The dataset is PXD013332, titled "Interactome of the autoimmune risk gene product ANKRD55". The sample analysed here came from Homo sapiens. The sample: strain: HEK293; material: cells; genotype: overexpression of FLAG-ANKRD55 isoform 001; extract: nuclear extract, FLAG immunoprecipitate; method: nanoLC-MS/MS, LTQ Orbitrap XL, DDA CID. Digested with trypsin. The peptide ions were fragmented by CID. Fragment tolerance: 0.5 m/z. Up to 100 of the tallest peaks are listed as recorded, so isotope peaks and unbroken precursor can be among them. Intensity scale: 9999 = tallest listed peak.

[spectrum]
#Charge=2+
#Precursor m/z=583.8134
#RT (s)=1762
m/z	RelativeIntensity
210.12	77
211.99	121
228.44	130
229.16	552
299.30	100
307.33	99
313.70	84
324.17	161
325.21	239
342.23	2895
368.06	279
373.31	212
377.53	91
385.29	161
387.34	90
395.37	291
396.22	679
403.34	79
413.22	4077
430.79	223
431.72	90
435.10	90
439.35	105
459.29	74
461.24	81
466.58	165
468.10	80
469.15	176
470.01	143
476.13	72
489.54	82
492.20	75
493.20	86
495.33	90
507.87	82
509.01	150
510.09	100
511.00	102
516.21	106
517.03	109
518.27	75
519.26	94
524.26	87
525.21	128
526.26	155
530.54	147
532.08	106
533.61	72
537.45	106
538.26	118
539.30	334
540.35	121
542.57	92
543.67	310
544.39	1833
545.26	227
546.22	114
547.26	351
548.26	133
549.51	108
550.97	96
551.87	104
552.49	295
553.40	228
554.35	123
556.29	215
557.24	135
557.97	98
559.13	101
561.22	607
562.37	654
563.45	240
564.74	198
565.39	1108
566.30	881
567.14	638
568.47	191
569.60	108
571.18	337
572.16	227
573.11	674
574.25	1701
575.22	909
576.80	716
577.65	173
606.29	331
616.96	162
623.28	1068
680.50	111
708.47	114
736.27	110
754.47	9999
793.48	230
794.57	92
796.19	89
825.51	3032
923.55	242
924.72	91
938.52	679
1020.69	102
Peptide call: NNLAPLPD(+57.02)QK
Probability correct: 0.70
Alternative assignments: something unlisted, probability 0.30
Peak labels: {"544.39": "y4", "754.47": "y6 +PL", "825.51": "y7 +A", "938.52": "y8 +L", "229.16": "b2 +NN", "342.23": "b3 +L", "413.22": "b4 +A", "623.28": "b6 +PL", "325.21": "b3-17", "395.37": "b4-18", "396.22": "b4-17", "606.29": "b6-17", "545.26": "y4 iso1"}